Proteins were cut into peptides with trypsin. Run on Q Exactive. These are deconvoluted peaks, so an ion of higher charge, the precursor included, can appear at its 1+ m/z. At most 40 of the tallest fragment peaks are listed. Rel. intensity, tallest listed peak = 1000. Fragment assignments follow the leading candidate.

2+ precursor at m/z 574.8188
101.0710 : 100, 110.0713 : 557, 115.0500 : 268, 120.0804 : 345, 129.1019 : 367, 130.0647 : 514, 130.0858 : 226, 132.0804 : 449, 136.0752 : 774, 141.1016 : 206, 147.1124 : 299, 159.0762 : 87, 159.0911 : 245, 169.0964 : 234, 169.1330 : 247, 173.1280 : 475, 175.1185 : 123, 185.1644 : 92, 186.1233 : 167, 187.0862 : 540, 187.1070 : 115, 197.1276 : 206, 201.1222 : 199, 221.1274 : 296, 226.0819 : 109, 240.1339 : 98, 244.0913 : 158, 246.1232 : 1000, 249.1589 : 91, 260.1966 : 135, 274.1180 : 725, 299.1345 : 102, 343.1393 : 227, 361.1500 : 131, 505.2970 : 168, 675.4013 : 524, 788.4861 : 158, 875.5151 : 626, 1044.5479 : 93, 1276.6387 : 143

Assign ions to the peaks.
147.1124  y1 +K
260.1966  y2 +I
505.2970  y5 +SSA
675.4013  y7 +VA
788.4861  y8 +I
875.5151  y9 +S
274.1180  b2 +SW
361.1500  b3 +S
129.1019  y1-H2O
130.0858  y1-NH3
343.1393  b3-H2O
246.1232  a2
159.0911  Imm-W

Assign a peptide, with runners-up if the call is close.
* SWSIVASSAIK - very strong, 99%

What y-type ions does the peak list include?
y1, y2, y5, y7, y8 and y9.

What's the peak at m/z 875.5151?
m/z 875.5151: y9, the last 9 residues (SIVASSAIK), charge 1+.

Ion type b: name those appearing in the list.
b2 and b3.